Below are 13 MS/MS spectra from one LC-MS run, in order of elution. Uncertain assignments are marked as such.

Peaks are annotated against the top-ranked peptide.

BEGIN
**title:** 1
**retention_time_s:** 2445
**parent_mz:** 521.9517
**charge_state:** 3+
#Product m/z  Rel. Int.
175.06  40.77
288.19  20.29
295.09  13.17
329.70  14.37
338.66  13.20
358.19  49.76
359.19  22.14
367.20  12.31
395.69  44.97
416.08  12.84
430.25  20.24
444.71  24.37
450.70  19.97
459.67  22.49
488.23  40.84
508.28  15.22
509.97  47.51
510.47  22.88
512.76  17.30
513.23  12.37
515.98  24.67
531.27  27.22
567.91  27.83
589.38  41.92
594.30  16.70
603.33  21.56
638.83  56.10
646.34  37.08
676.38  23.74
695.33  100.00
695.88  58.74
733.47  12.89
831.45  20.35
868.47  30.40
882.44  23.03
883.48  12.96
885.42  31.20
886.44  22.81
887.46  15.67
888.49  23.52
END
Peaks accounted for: 175.06 [y1]; 288.19 [y2]; 359.19 [y3]; 395.69 [b7²⁺]; 416.08 [y8²⁺]; 430.25 [y4]; 444.71 [y9²⁺]; 450.70 [b8-H2O²⁺]; 459.67 [b8²⁺]; 488.23 [y10²⁺]; 508.28 [b9-H2O²⁺]; 513.23 [y5-H2O]; 515.98 [prec-H2O³⁺]; 531.27 [y5]; 567.91 [b10²⁺]; 589.38 [b4]; 594.30 [b11-H2O²⁺]; 603.33 [b11²⁺]; 638.83 [b12²⁺]; 646.34 [y6]; 676.38 [b5]; 695.33 [b13²⁺]; 733.47 [b6]; 831.45 [y8]; 888.49 [y9]
Rank 1: [+304.2071]-AAAASGGQDTAAIR [99%]

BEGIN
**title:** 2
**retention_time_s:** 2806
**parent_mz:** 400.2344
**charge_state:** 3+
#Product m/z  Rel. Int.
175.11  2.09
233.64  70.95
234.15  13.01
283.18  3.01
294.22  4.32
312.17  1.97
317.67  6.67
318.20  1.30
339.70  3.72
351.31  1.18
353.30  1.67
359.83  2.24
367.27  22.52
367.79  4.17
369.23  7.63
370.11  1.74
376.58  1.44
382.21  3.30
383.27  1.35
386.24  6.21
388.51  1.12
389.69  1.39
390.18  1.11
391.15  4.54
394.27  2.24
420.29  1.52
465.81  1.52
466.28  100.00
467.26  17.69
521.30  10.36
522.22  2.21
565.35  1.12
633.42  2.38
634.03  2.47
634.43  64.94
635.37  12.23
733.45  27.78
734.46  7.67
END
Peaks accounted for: 175.11 [y1]; 233.64 [y4²⁺]; 283.18 [y5²⁺]; 294.22 [y2-H2O]; 339.70 [y6²⁺]; 367.27 [b4²⁺]; 369.23 [y3]; 370.11 [y3 13C]; 394.27 [prec-H2O³⁺]; 466.28 [y4]; 467.26 [y4 13C]; 521.30 [b2]; 522.22 [b2 13C]; 565.35 [y5]; 634.43 [b3]; 635.37 [b3 13C]; 733.45 [b4]; 734.46 [b4 13C]
Rank 1: [+304.2071]-TDLVPGHR [99%]

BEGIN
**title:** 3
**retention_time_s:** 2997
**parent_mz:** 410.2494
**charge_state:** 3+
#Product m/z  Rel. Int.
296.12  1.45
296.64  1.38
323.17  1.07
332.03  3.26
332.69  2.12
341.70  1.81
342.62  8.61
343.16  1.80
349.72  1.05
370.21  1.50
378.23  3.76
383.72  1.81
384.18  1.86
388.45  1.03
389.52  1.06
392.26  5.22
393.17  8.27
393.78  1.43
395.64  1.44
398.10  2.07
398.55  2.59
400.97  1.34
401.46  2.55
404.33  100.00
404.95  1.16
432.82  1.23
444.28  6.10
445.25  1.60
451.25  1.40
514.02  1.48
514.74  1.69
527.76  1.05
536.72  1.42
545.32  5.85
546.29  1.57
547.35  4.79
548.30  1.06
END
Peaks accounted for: 342.62 [b3²⁺]; 393.17 [b4²⁺]; 404.33 [prec-H2O³⁺]; 444.28 [y4]; 445.25 [y4 13C]; 545.32 [y5]; 546.29 [y5 13C]; 547.35 [b2]; 548.30 [b2 13C]
Rank 1: [+304.2071]-LEHTGLVR [98%]

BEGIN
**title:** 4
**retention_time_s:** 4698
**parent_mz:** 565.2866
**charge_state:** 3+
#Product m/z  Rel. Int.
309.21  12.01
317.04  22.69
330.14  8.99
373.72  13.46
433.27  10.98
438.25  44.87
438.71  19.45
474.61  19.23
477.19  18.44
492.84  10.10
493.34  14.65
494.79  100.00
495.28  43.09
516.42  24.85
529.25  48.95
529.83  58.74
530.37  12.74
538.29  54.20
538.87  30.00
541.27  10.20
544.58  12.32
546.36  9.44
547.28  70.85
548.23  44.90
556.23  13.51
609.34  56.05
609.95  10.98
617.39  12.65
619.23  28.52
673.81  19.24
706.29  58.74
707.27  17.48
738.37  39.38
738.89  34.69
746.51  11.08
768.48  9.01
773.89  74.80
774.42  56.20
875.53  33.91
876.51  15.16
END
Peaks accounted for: 330.14 [y3-H2O]; 433.27 [b1]; 477.19 [y4]; 494.79 [b6²⁺]; 538.29 [b7²⁺]; 546.36 [b2]; 548.23 [y5]; 609.34 [b9²⁺]; 617.39 [b3]; 619.23 [y6]; 673.81 [b10²⁺]; 706.29 [y7]; 707.27 [y7 13C]; 738.37 [b11²⁺]; 746.51 [b4]; 773.89 [b12²⁺]; 875.53 [b5]; 876.51 [b5 13C]
Rank 1: [+304.2071]-QLAEEISAAEEAE [99%]

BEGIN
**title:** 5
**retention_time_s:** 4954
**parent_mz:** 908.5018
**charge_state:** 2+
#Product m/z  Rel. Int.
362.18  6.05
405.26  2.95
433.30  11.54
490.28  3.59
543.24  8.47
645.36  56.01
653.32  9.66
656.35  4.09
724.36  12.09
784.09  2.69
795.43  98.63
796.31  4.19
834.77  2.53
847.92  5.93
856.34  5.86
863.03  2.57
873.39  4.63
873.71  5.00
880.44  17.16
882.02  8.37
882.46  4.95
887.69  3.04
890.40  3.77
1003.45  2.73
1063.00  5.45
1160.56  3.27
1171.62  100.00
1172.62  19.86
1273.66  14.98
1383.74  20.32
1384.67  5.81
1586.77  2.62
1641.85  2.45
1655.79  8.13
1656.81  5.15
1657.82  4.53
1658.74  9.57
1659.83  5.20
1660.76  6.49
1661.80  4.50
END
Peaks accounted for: 362.18 [b1]; 405.26 [a2]; 433.30 [b2]; 543.24 [y5]; 645.36 [b4]; 656.35 [y6]; 724.36 [b5-H2O]; 795.43 [b6-H2O]; 796.31 [b6-H2O 13C]; 856.34 [y8]; 1003.45 [y9]; 1160.56 [b9]; 1171.62 [y11]; 1172.62 [y11 13C]; 1273.66 [b10]; 1383.74 [y13]; 1384.67 [y13 13C]; 1641.85 [b14]
Rank 1: [+304.2071]-GAPDPAFSLLPAAER [99%]

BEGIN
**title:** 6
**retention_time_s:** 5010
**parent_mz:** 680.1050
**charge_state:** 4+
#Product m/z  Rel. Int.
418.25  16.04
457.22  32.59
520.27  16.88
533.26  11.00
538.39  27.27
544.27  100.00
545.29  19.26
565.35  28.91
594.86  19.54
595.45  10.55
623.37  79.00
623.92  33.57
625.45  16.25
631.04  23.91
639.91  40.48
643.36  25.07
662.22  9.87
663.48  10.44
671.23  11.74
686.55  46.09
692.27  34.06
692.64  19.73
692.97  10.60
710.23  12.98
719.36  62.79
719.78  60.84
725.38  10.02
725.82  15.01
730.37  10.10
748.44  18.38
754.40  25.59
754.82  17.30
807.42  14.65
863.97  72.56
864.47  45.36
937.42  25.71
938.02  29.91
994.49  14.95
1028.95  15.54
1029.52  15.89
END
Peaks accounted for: 457.22 [y4]; 544.27 [y5]; 643.36 [y6]; 719.36 [y20³⁺]; 730.37 [y7]; 807.42 [b12²⁺]; 863.97 [b13²⁺]; 937.42 [b14²⁺]; 994.49 [b15²⁺]
Rank 1: [+304.2071]-QESALLNHPDFGLFNSVSPGQR [90%]

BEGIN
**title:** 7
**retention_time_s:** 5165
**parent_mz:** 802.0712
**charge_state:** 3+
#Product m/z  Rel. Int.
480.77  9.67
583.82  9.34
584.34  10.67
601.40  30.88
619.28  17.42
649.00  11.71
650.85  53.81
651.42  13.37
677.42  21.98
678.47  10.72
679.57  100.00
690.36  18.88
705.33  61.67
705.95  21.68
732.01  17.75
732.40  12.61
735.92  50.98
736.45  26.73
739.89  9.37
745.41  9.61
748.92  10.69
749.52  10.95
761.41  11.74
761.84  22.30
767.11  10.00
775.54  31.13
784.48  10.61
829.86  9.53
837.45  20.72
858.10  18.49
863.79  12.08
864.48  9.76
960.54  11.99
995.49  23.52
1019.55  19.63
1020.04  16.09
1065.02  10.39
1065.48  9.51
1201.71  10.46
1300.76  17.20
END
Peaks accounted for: 619.28 [y5]; 649.00 [b9²⁺]; 690.36 [y6]; 705.33 [b10²⁺]; 739.89 [b11-H2O²⁺]; 748.92 [b11²⁺]; 775.54 [b12-H2O²⁺]; 784.48 [b12²⁺]; 837.45 [y7]; 858.10 [b13²⁺]; 995.49 [y9]; 1065.02 [b17²⁺]
Rank 1: [+304.2071]-STVNTM[+15.9949]VDQLSAFADEVTR [90%]

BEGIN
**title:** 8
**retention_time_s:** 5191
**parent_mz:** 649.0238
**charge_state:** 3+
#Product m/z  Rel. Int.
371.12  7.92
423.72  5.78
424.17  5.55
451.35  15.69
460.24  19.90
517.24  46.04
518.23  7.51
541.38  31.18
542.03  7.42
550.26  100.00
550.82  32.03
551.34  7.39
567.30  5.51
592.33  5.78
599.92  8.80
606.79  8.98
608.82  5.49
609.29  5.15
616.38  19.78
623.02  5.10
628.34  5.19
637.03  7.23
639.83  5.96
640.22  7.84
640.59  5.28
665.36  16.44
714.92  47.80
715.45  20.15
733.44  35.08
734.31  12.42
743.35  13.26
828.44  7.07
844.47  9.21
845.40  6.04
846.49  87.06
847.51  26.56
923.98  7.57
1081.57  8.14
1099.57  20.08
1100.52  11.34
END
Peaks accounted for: 460.24 [y4]; 517.24 [y5]; 518.23 [y5 13C]; 541.38 [y11-H2O²⁺]; 550.26 [y11²⁺]; 599.92 [b9-H2O²⁺]; 606.79 [y12²⁺]; 608.82 [b9²⁺]; 616.38 [y6]; 665.36 [b10²⁺]; 714.92 [b11²⁺]; 733.44 [b4]; 734.31 [b4 13C]; 743.35 [b12²⁺]; 844.47 [y8]; 845.40 [y8 13C]; 846.49 [b5]; 847.51 [b5 13C]; 1081.57 [y11-H2O]; 1099.57 [y11]; 1100.52 [y11 13C]
Rank 1: [+304.2071]-ELGELPGTDLVGGLDR [90%]

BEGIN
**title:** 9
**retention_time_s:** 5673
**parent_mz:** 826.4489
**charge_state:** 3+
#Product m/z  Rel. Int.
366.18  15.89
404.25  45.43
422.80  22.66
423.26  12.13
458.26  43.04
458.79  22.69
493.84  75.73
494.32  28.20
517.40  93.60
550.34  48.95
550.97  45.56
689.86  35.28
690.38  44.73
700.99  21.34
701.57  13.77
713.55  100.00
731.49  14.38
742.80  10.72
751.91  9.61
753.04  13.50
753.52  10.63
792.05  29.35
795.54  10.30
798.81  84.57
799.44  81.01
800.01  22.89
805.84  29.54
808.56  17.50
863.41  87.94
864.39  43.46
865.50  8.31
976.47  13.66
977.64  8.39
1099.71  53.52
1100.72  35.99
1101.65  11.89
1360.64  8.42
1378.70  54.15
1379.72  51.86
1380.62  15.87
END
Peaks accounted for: 422.80 [b6²⁺]; 689.86 [y14²⁺]; 700.99 [b12²⁺]; 731.49 [b5]; 751.91 [b13²⁺]; 863.41 [y9]; 864.39 [y9 13C]; 976.47 [y10]; 977.64 [y10 13C]; 1099.71 [b9]; 1100.72 [b9 13C]; 1360.64 [y14-H2O]; 1378.70 [y14]; 1379.72 [y14 13C]
Rank 1: [+304.2071]-AANVALAALPGFTLPGDTSGSSR [60%]

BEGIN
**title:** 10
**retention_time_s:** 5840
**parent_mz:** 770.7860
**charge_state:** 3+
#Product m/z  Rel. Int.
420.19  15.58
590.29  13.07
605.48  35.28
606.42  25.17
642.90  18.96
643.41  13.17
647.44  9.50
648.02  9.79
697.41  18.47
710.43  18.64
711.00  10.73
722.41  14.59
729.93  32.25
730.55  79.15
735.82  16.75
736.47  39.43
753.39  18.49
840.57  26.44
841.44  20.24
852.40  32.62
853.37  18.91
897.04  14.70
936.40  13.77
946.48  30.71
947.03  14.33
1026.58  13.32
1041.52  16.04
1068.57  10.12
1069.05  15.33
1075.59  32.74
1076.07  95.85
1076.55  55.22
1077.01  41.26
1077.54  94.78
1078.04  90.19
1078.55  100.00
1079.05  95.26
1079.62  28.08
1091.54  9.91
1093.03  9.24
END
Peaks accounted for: 420.19 [b1]; 642.90 [b6²⁺]; 729.93 [y10²⁺]; 735.82 [b7²⁺]; 840.57 [y8]; 852.40 [b5]; 853.37 [b5 13C]; 946.48 [y14²⁺]; 1026.58 [y9]; 1069.05 [b14²⁺]
Rank 1: [+304.2071]-DVFADK[+304.2071]WPTLLGIAR [90%]

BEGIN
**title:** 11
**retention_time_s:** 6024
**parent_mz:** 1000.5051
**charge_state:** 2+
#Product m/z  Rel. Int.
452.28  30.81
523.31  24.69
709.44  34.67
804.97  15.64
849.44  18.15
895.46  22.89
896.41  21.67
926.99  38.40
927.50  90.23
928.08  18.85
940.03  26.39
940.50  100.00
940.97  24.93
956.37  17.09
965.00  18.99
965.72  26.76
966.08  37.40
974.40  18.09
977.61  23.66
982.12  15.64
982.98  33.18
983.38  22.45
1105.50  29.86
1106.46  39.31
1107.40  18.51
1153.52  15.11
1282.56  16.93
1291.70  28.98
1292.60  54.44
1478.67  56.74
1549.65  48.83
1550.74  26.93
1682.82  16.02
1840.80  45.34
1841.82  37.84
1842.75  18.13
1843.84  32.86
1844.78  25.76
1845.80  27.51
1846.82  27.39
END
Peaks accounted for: 452.28 [b1]; 523.31 [b2]; 709.44 [b3]; 895.46 [b4]; 977.61 [y9]; 1105.50 [y11]; 1291.70 [y12]
Rank 1: [+304.2071]-FAWWGAEELGMVGSR [90%]

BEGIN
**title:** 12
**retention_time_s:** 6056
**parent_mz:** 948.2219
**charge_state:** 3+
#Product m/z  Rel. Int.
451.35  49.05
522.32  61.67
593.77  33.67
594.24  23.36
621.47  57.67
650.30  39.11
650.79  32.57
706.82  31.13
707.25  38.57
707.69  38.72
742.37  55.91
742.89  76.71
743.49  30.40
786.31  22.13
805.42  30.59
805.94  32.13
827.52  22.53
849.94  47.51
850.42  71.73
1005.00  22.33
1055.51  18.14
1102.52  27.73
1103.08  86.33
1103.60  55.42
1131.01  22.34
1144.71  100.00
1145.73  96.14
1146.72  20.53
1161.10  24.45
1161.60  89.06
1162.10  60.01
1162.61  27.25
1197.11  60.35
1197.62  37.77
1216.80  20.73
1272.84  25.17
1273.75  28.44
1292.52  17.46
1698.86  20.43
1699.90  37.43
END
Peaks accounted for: 451.35 [y1]; 522.32 [y2]; 621.47 [y3]; 707.25 [b11²⁺]; 742.89 [b12²⁺]; 786.31 [b13²⁺]; 805.42 [b14-H2O²⁺]; 850.42 [b15²⁺]; 1005.00 [b18²⁺]; 1055.51 [b19²⁺]; 1102.52 [b20-H2O²⁺]; 1144.71 [y8]; 1161.60 [b21²⁺]; 1197.11 [b22²⁺]; 1272.84 [y10]; 1698.86 [b15]
Rank 1: [+304.2071]-AADDPQVNALLASGAPVITLVAK[+304.2071] [60%]

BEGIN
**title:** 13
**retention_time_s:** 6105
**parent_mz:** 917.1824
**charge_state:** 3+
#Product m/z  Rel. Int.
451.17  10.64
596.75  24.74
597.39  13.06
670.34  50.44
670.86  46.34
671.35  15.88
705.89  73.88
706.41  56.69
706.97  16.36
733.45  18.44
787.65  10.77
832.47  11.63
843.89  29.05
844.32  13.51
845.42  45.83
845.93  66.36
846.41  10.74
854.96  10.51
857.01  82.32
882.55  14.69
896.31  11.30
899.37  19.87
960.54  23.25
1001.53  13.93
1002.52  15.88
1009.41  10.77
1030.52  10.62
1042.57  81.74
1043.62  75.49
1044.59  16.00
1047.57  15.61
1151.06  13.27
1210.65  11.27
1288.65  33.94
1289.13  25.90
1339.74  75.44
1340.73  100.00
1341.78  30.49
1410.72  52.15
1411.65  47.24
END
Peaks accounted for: 670.34 [y13²⁺]; 705.89 [y14²⁺]; 733.45 [y7]; 832.47 [y8]; 845.42 [b13-H2O²⁺]; 854.96 [b13²⁺]; 960.54 [b6]; 1009.41 [b16²⁺]; 1030.52 [b7-NH3]; 1042.57 [y10]; 1047.57 [b7]; 1210.65 [b8]; 1288.65 [b22²⁺]; 1339.74 [y13]; 1410.72 [b10 or y14]
Rank 1: [+304.2071]-QVLESVSYEAPSIPIVSTLTGVR [90%]

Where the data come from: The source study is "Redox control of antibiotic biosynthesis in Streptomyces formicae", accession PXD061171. Sample from Streptomyces formicae. Conditions of this sample: material: whole-cell biomass; medium: SFM agar; time: 5 days growth. Digest: trypsin. Spectra were recorded on Orbitrap Eclipse using CID fragmentation. Low-resolution MS/MS; allow 0.5 m/z on fragment masses.